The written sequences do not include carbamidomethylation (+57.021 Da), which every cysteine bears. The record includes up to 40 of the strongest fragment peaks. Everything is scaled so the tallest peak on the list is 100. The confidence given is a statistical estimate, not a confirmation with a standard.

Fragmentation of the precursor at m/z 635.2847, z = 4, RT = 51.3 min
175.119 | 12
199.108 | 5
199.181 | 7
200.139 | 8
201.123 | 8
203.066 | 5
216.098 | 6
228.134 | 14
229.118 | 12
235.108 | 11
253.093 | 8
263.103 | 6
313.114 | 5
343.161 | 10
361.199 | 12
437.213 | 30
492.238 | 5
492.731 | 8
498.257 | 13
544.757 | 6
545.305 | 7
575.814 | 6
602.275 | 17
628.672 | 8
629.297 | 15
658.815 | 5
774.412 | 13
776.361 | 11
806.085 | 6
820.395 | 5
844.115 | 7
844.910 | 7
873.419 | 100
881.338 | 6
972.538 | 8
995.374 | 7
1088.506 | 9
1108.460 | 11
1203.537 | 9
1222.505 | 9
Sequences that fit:
1) GGLDFMKDDENIN[Deamidated]SQPFMHWR (prob. 0.99)
PTMs: deamidation on N13 | Chemical formula: C111H160N30O35S2 | Cleavages seen: 12 of 20 | Observed mass: 2537.110 Da | Residues whose order the peaks leave open: G1-L3, F5-E10, S14-Q15
Peak identities:
175.119 | 12 = y1+
199.108 | 5 = n/a
199.181 | 7 = n/a
200.139 | 8 = a3+
201.123 | 8 = int(LD-CO)
203.066 | 5 = int(N[Deamidated]S)
216.098 | 6 = int(SQ)
228.134 | 14 = b3+
229.118 | 12 = int(LD)
235.108 | 11 = int(DF-CO)
253.093 | 8 = n/a
263.103 | 6 = int(DF)
313.114 | 5 = n/a
343.161 | 10 = b4+
361.199 | 12 = y2+
437.213 | 30 = y6++
492.238 | 5 = n/a
492.731 | 8 = y7-NH3++
498.257 | 13 = y3+
544.757 | 6 = y8++
545.305 | 7 = n/a
575.814 | 6 = n/a
602.275 | 17 = y9++
628.672 | 8 = n/a
629.297 | 15 = y4+
658.815 | 5 = y10++
774.412 | 13 = n/a
776.361 | 11 = y5+
806.085 | 6 = n/a
820.395 | 5 = n/a
844.115 | 7 = n/a
844.910 | 7 = n/a
873.419 | 100 = y6+
881.338 | 6 = n/a
972.538 | 8 = n/a
995.374 | 7 = n/a
1088.506 | 9 = y8+
1108.460 | 11 = b10+
1203.537 | 9 = y9+
1222.505 | 9 = b11+

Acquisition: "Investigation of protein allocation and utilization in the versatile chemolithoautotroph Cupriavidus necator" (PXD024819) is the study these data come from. The specimen is from Cupriavidus necator H16. The sample: strain: H16 (DSM 428); genome: GCA_000009285.2; material: whole cells; setting: chemostat steady state; medium: minimal medium, ammonium limitation (fructose carbon source); dilution rate: 0.20 per hour. Digested with trypsin. Instrument: Q Exactive HF, HCD.